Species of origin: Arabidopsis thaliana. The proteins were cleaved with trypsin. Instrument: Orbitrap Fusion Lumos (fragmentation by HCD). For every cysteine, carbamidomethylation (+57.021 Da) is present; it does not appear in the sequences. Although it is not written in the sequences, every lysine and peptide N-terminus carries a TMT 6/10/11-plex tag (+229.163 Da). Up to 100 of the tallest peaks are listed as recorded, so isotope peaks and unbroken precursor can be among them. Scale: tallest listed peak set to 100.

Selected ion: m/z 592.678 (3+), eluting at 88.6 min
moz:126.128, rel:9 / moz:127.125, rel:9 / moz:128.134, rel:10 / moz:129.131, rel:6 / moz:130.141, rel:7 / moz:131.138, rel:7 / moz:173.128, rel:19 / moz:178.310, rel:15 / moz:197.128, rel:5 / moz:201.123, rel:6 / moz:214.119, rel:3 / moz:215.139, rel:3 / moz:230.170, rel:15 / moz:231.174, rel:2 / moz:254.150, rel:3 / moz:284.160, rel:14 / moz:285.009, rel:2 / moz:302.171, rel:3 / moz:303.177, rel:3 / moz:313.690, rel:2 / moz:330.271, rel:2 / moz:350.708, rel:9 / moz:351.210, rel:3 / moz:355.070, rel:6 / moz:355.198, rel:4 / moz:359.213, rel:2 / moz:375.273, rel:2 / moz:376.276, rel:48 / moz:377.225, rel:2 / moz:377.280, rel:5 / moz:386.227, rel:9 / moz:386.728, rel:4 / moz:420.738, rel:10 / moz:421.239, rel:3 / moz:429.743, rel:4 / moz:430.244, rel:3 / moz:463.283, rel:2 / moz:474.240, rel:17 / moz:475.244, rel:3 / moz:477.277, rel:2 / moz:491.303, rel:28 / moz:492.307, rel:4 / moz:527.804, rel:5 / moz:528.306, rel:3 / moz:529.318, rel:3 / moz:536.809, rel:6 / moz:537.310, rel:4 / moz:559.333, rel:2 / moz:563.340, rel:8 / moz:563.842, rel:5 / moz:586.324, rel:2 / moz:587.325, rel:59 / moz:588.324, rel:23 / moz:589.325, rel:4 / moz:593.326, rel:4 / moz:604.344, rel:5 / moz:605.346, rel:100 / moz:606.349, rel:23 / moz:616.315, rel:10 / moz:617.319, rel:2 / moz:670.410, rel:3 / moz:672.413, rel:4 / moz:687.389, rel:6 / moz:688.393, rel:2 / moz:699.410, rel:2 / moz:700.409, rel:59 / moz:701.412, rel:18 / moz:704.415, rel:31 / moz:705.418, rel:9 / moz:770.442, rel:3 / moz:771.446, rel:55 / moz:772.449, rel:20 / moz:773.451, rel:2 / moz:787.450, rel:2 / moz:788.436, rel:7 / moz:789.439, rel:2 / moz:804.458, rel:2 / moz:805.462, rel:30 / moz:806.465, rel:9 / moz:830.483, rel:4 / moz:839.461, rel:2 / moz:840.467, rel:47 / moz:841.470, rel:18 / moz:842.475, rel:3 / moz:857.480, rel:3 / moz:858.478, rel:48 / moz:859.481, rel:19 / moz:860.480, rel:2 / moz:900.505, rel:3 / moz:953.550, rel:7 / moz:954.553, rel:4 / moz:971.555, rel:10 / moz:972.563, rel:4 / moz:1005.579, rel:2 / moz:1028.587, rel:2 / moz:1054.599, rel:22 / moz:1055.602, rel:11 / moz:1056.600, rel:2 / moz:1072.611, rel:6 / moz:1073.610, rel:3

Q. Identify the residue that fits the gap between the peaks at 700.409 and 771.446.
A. Gap of 71.037 observed, consistent with residue mass 71.037 for alanine (A).

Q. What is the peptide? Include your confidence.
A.
1. EDLIASLTVNDK - 99%

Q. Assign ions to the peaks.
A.
605.346 → y3
700.409 → b4
587.325 → b3
771.446 → b5
376.276 → y1
858.478 → b6
840.467 → b6-H2O
704.415 → y4
805.462 → y5
491.303 → y2
588.324 → b3 iso1
606.349 → y3 iso1
1054.599 → b8-H2O
772.449 → b5 iso1
173.128 → int(SL-CO)
859.481 → b6 iso1
841.470 → b6-H2O iso1
701.412 → b4 iso1
474.240 → b2
230.170 → cleaved tag
284.160 → int(SLT-H2O)
1055.602 → b8-H2O iso1
971.555 → b7
128.134 → reporter ion
126.128 → reporter ion
127.125 → reporter ion
806.465 → y5 iso1
705.418 → y4 iso1
131.138 → reporter ion
130.141 → reporter ion
788.436 → y5-NH3
953.550 → b7-H2O
687.389 → y4-NH3
1072.611 → b8
129.131 → reporter ion
201.123 → int(SL)
377.280 → y1 iso1
197.128 → int(LT-H2O)
589.325 → b3 iso2
672.413 → a4
492.307 → y2 iso1
972.563 → b7 iso1
830.483 → a6
954.553 → b7-H2O iso1
215.139 → int(LT)
1073.610 → b8 iso1
475.244 → b2 iso1
302.171 → int(SLT)
842.475 → b6-H2O iso2
214.119 → int(VN)
789.439 → y5-NH3 iso1
1005.579 → y7
231.174 → cleaved tag iso1
1056.600 → b8-H2O iso2
773.451 → b5 iso2
688.393 → y4-NH3 iso1
559.333 → a3
359.213 → b1
787.450 → y5-H2O
860.480 → b6 iso2

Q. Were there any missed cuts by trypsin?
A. None.